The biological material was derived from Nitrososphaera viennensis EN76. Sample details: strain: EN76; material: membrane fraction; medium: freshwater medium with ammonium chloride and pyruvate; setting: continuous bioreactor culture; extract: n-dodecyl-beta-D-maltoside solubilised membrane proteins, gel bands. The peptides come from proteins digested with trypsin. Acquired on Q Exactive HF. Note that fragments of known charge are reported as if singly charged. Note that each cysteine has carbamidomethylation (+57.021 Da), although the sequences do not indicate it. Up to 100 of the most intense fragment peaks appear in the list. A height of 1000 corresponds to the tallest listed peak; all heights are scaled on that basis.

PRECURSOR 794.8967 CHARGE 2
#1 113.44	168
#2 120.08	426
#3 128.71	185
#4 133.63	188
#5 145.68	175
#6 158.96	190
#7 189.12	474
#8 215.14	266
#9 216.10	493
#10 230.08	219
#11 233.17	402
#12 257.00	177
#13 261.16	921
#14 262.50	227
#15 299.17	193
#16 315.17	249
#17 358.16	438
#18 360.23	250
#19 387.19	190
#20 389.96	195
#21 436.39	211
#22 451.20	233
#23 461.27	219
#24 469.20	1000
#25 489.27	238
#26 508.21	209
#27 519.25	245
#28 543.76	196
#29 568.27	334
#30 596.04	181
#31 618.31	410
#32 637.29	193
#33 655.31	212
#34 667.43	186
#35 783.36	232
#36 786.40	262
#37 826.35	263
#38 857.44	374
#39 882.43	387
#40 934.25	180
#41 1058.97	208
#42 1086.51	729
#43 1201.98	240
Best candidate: LFVEEPAAGGDVSQVA - 98%
PTMs: none; Formula: C70H109N17O25; Calculated monoisotopic mass: 1587.7781 Da; Cleavages seen: 8 of 15; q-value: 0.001; Measured neutral mass: 1587.779 Da; Termini: one end was not made by the enzyme; Order not shown by the fragments: L1-F2, P6-A7, G9-D11, V12-Q14, V15-A16
Labelled peaks:
- internal-PAAGGD, 469.20
- b2, 261.16
- b11, 1086.51
- y2, 189.12
- internal-VEE, 358.16
- Imm-F, 120.08
- b5, 618.31
- a2, 233.17
- b8, 857.44
- b7, 786.40
- b3, 360.23
- internal-VSQ, 315.17
- b4, 489.27
- internal-GGD, 230.08
- a4, 461.27
- y3-H2O, 299.17
- y4-NH3, 387.19